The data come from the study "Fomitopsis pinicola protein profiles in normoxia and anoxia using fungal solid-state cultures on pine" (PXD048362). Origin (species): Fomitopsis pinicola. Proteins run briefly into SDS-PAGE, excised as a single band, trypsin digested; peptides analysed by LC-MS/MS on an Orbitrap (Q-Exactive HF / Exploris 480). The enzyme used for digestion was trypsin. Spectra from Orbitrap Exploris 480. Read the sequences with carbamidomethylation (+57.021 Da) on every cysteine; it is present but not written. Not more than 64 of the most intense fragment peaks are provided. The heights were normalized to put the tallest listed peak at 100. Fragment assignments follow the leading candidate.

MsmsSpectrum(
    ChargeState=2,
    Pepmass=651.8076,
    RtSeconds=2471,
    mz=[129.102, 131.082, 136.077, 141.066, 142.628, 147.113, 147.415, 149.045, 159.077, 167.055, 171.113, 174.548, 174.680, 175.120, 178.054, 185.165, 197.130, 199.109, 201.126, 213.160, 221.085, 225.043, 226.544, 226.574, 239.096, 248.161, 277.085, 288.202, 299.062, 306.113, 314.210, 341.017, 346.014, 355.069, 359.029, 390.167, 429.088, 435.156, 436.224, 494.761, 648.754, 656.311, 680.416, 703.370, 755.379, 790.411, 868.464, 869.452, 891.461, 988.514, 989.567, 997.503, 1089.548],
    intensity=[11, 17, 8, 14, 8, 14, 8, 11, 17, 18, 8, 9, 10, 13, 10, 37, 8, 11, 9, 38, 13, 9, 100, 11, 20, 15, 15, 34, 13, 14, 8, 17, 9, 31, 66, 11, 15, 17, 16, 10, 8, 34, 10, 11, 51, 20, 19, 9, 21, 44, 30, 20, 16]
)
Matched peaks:
y1	147.113
y2	248.161
y4	436.224
y6	656.311
y7	755.379
y8	868.464
y9	997.503
b2	159.077
b3	306.113
b4	435.156
y1-18	129.102
b2-18	141.066
a2	131.082
M[Oxidation]EI internal	390.167
Imm-Y	136.077
Peptide matches: {"SAM[Oxidation]EIVGYGMTK": "high"}
Modifications: oxidation on M3; Molecular formula: C55H91N13O19S2; Bonds covered: 8 of 11; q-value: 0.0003; Neutral mass: 1301.601 Da; Order not fixed by the main ion series: S1-A2, G7-Y8, G9-M10
Likely interfering peptide: LVTPTSSNVDLR (2+), giving y1 175.120, b2 213.160, y2 288.202, b3 314.210, y7 790.411, y8 891.461, y9 988.514